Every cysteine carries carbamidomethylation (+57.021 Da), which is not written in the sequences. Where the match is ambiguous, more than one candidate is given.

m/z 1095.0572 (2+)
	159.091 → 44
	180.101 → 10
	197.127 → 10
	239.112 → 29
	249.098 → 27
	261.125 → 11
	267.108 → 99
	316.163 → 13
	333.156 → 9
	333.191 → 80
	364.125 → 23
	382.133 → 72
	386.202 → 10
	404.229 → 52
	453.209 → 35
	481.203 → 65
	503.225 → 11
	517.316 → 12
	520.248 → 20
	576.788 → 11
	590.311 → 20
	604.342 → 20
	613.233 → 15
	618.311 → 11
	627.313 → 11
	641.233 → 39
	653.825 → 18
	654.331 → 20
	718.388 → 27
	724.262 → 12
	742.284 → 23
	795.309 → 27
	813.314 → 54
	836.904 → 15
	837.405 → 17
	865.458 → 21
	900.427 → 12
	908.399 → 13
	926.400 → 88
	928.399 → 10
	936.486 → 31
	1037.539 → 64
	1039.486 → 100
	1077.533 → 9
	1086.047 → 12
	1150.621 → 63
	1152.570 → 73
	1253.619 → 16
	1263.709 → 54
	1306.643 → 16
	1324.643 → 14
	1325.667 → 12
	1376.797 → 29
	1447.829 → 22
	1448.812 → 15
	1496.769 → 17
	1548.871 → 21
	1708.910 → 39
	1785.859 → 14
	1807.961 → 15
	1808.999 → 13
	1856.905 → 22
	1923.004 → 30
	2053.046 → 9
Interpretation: HEDVCTALLITAFNSLAWK - high
Mods: only the fixed ones | Calculated monoisotopic mass: 2188.0987 Da | Bond coverage: 16 of 18
Peak labels:
mz,ion
333.191,y2
404.229,y3
517.316,y4
604.342,y5
718.388,y6
865.458,y7
936.486,y8
1037.539,y9
1150.621,y10
1263.709,y11
1376.797,y12
1447.829,y13
1548.871,y14
1708.910,y15
1807.961,y16
1923.004,y17
267.108,b2
382.133,b3
481.203,b4
641.233,b5
742.284,b6
813.314,b7
926.400,b8
1039.486,b9
520.248,b9++
1152.570,b10
576.788,b10++
1253.619,b11
627.313,b11++
1324.643,b12
836.904,b15++
1785.859,b16
1856.905,b17
316.163,y2-NH3
249.098,b2-H2O
364.125,b3-H2O
724.262,b6-H2O
795.309,b7-H2O
908.399,b8-H2O
618.311,b11-H2O++
1306.643,b12-H2O
653.825,b12-H2O++
239.112,a2
453.209,a4
613.233,a5
1086.047,parent-H2O++
333.156,int AFN
386.202,int NSLA
159.091,W immonium
654.331,b12-H2O++ M+1
837.405,b15++ M+1
1325.667,b12 M+1
1448.812,y13 M+1

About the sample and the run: Source species: Homo sapiens. Tandem mass spectra were obtained on Q Exactive.